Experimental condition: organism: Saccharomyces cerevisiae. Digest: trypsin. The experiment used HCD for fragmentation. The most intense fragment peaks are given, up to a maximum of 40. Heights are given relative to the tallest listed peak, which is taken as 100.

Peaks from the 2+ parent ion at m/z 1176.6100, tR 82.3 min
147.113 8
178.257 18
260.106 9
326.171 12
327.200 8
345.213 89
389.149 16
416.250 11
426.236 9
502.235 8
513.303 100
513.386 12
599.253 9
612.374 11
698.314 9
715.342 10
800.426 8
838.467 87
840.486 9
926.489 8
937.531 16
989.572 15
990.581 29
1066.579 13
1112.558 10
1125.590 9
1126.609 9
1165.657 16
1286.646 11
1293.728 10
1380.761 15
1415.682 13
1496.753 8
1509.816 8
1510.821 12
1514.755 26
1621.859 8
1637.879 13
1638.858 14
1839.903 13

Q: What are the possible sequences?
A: GMAELNVQESKVEVPEVPAPTK
Confidence: confident
Not ruled out: none

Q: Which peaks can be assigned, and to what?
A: y5 (513.303); y3 (345.213); y8 (838.467); b14 (1514.755); b4 (389.149); y11 (1165.657); y9 (937.531); y13 (1380.761); b17 (1839.903); y10 (1066.579); y15 (1637.879); b13 (1415.682); internal-EVP (326.171); y14 isotope (1510.821); y4 (416.250); y6 (612.374); b12 (1286.646); b7 (715.342); y12 (1293.728); b7-NH3 (698.314); b6-NH3 (599.253); b3 (260.106); b5 (502.235); b14-H2O (1496.753); y3-H2O (327.200); y14 (1509.816); y1 (147.113)

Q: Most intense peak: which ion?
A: Assignment for m/z 513.303: y5, i.e. the last 5 residues (PAPTK), charge 1+.

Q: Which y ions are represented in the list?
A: y1, y3, y4, y5, y6, y8, y9, y10, y11, y12, y13, y14 and y15.

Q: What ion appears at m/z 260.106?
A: You are looking at b3 at m/z 260.106, which corresponds to the first 3 residues (GMA), charge 1+.

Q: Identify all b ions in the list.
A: b3, b4, b5, b7, b12, b13, b14 and b17.